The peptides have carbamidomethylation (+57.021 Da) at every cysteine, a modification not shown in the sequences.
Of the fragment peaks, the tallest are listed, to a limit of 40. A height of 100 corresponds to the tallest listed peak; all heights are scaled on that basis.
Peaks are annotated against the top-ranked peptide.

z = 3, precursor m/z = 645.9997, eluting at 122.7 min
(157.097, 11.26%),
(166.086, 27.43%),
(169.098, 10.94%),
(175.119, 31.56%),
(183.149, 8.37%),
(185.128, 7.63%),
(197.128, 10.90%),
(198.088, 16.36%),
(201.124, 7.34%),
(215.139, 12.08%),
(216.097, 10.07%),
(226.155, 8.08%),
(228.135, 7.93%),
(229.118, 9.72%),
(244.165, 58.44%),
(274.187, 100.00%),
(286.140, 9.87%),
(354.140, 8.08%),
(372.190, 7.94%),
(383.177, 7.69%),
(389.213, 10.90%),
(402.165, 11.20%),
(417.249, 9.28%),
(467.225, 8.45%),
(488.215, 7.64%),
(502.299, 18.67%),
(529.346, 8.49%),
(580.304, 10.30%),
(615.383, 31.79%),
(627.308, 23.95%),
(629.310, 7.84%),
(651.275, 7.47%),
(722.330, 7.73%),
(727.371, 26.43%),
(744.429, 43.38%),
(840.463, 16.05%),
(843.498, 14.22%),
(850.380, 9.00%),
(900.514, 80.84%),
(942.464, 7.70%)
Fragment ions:
175.119: y1 +R
274.187: y2 +V
389.213: y3 +D
502.299: y4 +I
615.383: y5 +I
744.429: y6 +E
843.498: y7 +V
900.514: y8 +G
157.097: b2 +VG
488.215: b5 +MAE
651.275: b6 +Y
722.330: b7 +A
850.380: b8 +Q
372.190: y3-17
198.088: int(QS-18)
201.124: int(VE-28)
216.097: int(QS)
229.118: int(VE)
286.140: int(GVE)
Top candidate: VGMAEYAQSVGVEIIDVR
Assignment confidence: 99%
Modified residues: none
Calculated monoisotopic mass: 1934.9772 Da
Explained intensity: 59%
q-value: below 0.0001
Taxon: Cupriavidus metallidurans
Neutral mass: 1934.977 Da
Order not shown by the fragments: V1-G2, M3-E5, S9-V10

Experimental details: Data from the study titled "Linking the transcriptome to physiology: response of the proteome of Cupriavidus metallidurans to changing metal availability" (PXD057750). Biological source: Cupriavidus metallidurans CH34. Recorded for this sample: medium: Tris-buffered mineral salt medium with sodium gluconate. Proteolysis: trypsin. MS instrument: Orbitrap Exploris 480 | fragmentation: HCD.